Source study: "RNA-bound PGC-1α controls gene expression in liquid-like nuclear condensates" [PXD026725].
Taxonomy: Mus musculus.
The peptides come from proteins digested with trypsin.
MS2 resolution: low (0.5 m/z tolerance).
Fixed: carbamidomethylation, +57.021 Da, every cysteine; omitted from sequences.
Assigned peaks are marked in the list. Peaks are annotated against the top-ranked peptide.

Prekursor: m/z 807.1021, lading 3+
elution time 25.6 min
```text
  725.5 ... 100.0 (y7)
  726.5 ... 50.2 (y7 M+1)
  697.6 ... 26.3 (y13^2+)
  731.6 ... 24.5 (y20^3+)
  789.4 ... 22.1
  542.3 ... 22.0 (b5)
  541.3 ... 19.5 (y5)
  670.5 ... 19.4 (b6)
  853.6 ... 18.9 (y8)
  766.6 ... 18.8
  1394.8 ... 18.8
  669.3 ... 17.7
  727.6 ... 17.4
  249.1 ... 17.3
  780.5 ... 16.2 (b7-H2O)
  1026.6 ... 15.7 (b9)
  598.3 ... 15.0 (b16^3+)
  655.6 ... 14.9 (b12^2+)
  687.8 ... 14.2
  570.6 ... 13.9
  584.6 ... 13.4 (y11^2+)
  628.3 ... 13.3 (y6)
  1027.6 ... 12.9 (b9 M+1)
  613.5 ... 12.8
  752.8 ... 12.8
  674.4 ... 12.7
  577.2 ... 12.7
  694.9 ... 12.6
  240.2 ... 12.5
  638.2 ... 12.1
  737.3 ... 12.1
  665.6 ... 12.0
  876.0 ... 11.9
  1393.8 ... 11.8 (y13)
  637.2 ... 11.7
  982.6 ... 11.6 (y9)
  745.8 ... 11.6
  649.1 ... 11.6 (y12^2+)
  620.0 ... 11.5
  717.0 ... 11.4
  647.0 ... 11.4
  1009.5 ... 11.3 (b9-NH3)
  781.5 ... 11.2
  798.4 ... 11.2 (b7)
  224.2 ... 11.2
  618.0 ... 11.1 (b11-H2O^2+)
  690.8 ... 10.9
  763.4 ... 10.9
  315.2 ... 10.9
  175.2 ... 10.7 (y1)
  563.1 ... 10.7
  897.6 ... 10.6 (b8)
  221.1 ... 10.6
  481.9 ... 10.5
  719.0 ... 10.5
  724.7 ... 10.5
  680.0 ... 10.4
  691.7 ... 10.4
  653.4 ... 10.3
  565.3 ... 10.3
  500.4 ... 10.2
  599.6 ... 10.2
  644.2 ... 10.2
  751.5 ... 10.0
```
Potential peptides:
  KVKDAQQVEPEGQEKPSPAVVR (very high, 99%)
Modifications: none; Monoisotopic mass: 2418.2867 Da; Matched intensity: 48%; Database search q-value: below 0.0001; Protein match: Protein PRRC2C (Prrc2c, Q3TLH4); Species: Mus musculus; Order taken from the database: K1-V2, K3-A5, P18-V21